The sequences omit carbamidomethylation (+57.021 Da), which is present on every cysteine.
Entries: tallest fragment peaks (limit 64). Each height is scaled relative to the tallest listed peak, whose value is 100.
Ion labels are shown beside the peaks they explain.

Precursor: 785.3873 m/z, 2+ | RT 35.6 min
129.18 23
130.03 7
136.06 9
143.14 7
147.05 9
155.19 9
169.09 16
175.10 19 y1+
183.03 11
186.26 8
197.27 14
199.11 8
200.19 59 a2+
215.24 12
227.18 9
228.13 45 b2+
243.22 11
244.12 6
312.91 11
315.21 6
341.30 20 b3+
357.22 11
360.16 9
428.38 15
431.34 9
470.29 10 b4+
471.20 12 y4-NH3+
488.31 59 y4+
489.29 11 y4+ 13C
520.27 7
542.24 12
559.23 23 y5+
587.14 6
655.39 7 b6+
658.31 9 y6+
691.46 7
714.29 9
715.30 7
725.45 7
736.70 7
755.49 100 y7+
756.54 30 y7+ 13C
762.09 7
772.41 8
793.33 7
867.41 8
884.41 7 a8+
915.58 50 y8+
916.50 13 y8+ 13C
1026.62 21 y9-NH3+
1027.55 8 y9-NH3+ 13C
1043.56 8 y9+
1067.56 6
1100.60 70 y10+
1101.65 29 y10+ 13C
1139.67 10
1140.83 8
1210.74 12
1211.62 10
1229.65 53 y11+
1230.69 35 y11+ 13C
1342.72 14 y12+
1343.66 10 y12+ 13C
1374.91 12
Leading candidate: NLLEGQCPVAPSER
Probability: 0.99
Theoretical neutral mass: 1568.7617 Da
Intensity explained: 66%
Bond coverage: 10 of 13
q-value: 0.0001
From protein: P-type domain-containing protein (A0A913XL48)
Residues: 94-107
Stretches of unproven order: N1-L2, P11-E13

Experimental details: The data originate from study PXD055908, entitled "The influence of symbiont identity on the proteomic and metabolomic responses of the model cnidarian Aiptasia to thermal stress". Material from Exaiptasia diaphana was analysed. Sample conditions: material: host tissue fraction (symbionts removed). Digest: trypsin. Mass spectrometer: Orbitrap Fusion Lumos. Fragmentation method: HCD. Expect fragment mass errors of up to 0.5 m/z.